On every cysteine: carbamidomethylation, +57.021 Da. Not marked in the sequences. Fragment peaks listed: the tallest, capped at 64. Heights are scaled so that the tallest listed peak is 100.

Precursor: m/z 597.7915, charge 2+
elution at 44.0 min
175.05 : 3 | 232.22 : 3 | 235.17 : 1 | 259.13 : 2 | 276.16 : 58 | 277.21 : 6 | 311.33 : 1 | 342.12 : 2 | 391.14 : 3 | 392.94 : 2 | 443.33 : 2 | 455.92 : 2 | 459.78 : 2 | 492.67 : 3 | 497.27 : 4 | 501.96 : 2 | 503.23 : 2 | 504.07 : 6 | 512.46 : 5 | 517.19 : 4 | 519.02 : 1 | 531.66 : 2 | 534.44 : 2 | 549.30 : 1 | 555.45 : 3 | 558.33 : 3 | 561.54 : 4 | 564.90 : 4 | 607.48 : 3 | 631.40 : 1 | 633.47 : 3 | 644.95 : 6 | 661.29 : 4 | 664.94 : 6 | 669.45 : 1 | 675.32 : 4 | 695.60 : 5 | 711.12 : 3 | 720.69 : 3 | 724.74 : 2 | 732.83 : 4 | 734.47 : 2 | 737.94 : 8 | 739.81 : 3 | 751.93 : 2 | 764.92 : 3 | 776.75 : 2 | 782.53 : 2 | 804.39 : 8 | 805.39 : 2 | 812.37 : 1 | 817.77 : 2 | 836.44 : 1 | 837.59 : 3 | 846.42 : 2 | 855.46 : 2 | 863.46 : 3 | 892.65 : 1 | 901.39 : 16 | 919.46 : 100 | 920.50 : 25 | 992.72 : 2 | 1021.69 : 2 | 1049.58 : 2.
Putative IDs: no reliable match

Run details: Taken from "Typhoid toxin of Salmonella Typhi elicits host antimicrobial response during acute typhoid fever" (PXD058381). Sample species: Homo sapiens. Sample conditions: material: blood plasma, immunodepleted of 14 abundant proteins. Protein cleavage by trypsin. Spectra were recorded on LTQ Orbitrap Elite using CID fragmentation. Fragment m/z values are accurate only to about 0.5.